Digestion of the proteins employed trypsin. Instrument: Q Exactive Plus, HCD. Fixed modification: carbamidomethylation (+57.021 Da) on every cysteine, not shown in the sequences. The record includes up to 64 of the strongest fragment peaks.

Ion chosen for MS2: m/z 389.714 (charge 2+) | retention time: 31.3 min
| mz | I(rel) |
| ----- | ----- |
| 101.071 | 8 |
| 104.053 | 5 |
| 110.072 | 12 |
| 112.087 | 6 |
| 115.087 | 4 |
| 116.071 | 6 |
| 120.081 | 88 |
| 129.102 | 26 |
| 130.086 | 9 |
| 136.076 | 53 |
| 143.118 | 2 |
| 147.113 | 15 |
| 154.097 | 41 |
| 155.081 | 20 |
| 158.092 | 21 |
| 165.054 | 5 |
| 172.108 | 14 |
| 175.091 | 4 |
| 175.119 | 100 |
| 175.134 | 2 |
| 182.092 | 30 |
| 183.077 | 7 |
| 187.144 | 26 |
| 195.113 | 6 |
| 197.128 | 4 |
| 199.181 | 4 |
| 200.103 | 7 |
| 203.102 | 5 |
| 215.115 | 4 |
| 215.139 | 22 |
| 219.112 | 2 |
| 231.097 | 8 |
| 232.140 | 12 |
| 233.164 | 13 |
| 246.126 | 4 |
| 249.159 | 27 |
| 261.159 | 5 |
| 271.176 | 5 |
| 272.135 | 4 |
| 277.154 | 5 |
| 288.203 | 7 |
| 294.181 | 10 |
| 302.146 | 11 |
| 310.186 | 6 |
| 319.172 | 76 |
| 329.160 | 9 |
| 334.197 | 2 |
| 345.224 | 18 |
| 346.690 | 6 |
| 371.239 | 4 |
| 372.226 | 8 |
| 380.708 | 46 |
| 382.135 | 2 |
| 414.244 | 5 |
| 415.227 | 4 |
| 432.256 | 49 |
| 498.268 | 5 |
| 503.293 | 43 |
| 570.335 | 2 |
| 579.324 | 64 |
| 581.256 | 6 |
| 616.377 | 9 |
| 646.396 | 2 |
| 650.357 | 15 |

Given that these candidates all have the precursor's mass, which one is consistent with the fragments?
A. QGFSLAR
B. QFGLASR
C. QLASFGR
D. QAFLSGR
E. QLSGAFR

(D)
Matched b and y ions per candidate: 2 for A, 3 for B, 3 for C, 7 for D and 2 for E.

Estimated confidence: 99%
Fragment ions:
* 175.119 = y1
* 232.140 = y2
* 319.172 = y3
* 432.256 = y4
* 579.324 = y5
* 650.357 = y6
* 200.103 = b2
* 158.092 = y1-NH3
* 215.115 = y2-NH3
* 302.146 = y3-NH3
* 414.244 = y4-H2O
* 415.227 = y4-NH3
* 182.092 = b2-H2O
* 183.077 = b2-NH3
* 329.160 = b3-H2O
* 101.071 = a1
* 172.108 = a2
* 380.708 = precursor-H2O++
* 219.112 = internal AF
* 233.164 = internal FL-CO
* 261.159 = internal FL
* 112.087 = R-NH3 immonium
* 120.081 = F immonium